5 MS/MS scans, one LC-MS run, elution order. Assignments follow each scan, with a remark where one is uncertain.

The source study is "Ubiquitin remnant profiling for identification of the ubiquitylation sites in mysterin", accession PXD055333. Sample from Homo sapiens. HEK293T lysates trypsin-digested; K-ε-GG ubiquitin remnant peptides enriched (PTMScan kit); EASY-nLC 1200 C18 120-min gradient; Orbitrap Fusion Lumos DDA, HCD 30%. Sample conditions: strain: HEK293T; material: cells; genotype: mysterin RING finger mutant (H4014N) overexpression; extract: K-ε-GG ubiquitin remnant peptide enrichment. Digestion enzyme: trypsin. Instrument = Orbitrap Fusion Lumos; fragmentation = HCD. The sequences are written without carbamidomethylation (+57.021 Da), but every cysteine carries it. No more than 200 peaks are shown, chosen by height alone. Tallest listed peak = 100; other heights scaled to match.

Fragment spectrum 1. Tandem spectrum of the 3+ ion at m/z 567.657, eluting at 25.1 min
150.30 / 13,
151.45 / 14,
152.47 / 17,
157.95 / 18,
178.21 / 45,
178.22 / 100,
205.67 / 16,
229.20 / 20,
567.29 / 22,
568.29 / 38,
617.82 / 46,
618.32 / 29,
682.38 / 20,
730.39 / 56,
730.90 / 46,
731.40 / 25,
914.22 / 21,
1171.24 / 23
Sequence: IKPKPQK[+114.0429]PTHEQR - 0.60
Precursor neutral mass: 1699.949 Da
Matched peaks:
m/z 617.82: y9²⁺
m/z 730.39: y11²⁺
m/z 730.90: y11²⁺ 13C
m/z 731.40: y11²⁺ 13C2

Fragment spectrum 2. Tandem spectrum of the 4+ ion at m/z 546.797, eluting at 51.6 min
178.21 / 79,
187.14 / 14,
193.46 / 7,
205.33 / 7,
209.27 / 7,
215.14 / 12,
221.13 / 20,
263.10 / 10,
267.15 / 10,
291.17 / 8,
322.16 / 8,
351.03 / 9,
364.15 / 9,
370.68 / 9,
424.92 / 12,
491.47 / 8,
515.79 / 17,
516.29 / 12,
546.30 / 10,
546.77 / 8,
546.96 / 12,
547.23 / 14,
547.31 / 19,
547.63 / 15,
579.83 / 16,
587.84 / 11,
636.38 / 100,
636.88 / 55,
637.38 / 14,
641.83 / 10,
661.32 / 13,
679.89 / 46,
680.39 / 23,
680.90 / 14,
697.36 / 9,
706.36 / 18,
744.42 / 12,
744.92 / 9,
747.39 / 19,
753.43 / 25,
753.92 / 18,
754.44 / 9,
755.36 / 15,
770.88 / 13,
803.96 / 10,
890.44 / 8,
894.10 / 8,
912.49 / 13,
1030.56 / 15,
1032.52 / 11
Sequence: LTFDTTFSPNTGKKSGK[+114.0429]IK - 0.35; else LTFDTTFSPNTGKK[+114.0429]SGKIK - 0.30; else LTFDTTFSPNTGK[+114.0429]KSGKIK - 0.20
The doubt is over which residue is modified.
Protein: Non-selective voltage-gated ion channel VDAC2 (VDAC2, P45880) | Protein positions: 108-126 | Precursor neutral mass: 2183.159 Da
Matched peaks (best match):
m/z 187.14: a2
m/z 215.14: b2
m/z 587.84: y10²⁺
m/z 636.38: y11²⁺
m/z 636.88: y11²⁺ 13C
m/z 637.38: y11²⁺ 13C2
m/z 661.32: b6-H2O
m/z 679.89: y12²⁺
m/z 680.39: y12²⁺ 13C
m/z 680.90: y12²⁺ 13C2
m/z 744.42: y13-H2O²⁺
m/z 744.92: y13-H2O²⁺ 13C
m/z 753.43: y13²⁺
m/z 803.96: y14²⁺

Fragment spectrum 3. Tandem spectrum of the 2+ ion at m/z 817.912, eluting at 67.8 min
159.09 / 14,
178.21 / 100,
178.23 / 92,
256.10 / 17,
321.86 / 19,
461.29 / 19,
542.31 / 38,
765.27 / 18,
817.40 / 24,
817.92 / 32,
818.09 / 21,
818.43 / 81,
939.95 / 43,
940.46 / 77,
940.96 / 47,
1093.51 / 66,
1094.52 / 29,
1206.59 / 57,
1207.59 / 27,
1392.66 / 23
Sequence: K[+114.0429]WISDWNLTTEK - 0.90
Monoisotopic mass: 1633.8100 Da | Matched intensity: 34% | Protein: Eukaryotic translation initiation factor 3 subunit M (EIF3M, Q7L2H7) | Protein positions: 149-160 | Precursor neutral mass: 1633.809 Da
Matched peaks:
m/z 159.09: W immonium
m/z 542.31: b3
m/z 817.92: p²⁺
m/z 1093.51: y9
m/z 1094.52: y9 13C
m/z 1206.59: y10
m/z 1207.59: y10 13C
m/z 1392.66: y11

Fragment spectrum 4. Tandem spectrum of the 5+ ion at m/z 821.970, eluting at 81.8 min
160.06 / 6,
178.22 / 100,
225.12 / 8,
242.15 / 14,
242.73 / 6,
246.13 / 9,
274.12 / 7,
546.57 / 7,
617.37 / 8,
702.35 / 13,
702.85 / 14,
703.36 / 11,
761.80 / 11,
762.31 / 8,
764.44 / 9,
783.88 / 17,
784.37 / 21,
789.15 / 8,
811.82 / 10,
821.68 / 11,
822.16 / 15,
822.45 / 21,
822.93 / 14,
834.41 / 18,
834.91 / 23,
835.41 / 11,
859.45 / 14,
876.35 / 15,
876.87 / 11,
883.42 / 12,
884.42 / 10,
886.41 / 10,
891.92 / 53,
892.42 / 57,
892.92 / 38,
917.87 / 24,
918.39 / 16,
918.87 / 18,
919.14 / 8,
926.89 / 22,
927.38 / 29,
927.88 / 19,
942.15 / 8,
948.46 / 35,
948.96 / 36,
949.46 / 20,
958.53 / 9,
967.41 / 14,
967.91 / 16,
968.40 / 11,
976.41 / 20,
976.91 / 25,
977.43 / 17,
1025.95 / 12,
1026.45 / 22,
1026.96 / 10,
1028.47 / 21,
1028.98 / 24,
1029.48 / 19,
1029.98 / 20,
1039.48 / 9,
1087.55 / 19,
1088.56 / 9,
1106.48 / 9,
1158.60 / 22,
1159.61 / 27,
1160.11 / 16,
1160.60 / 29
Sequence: SPQPPVEEEDEHFDDTVVCLDTYNCDLHFK[+114.0429]ISR - 0.90
Monoisotopic mass: 4104.8106 Da | Matched intensity: 55% | Protein: Heterogeneous nuclear ribonucleoprotein U (HNRNPU, Q00839) | Protein positions: 271-303 | Precursor neutral mass: 4104.814 Da
Matched peaks:
m/z 617.37: y4
m/z 702.35: y10²⁺
m/z 764.44: y5
m/z 783.88: y11²⁺
m/z 784.37: y11²⁺ 13C
m/z 834.41: y12²⁺
m/z 834.91: y12²⁺ 13C
m/z 835.41: y12²⁺ 13C2
m/z 876.35: b15²⁺
m/z 883.42: y13-NH3²⁺
m/z 891.92: y13²⁺
m/z 892.42: y13²⁺ 13C
m/z 892.92: y13²⁺ 13C2
m/z 917.87: b16-H2O²⁺
m/z 926.89: b16²⁺
m/z 927.38: b16²⁺ 13C
m/z 927.88: b16²⁺ 13C2
m/z 948.46: y14²⁺
m/z 948.96: y14²⁺ 13C
m/z 949.46: y14²⁺ 13C2
m/z 967.41: b17-H2O²⁺
m/z 967.91: b17-H2O²⁺ 13C
m/z 976.41: b17²⁺
m/z 976.91: b17²⁺ 13C
m/z 1025.95: b18²⁺
m/z 1026.45: b18²⁺ 13C
m/z 1028.47: y15²⁺
m/z 1028.98: y15²⁺ 13C
m/z 1029.48: y15²⁺ 13C2
m/z 1029.98: y15²⁺ 13C3

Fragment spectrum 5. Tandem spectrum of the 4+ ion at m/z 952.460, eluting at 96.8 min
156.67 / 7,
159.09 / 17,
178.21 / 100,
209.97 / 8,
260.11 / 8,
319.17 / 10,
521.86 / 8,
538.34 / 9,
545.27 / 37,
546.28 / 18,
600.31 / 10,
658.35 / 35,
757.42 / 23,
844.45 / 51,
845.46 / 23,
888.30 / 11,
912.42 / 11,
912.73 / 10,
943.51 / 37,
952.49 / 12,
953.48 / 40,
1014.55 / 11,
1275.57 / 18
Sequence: QMDSNWTLMKMGLK[+114.0429]DTPTQEDWLVSVLPEGSR - 0.30; else QMDSNWTLMK[+114.0429]MGLKDTPTQEDWLVSVLPEGSR - 0.30
The doubt is over which residue is modified.
Precursor neutral mass: 3805.811 Da
Matched peaks (best match):
m/z 159.09: W immonium
m/z 260.11: b2
m/z 319.17: y3
m/z 545.27: y5
m/z 546.28: y5 13C
m/z 658.35: y6
m/z 757.42: y7
m/z 844.45: y8
m/z 845.46: y8 13C
m/z 943.51: y9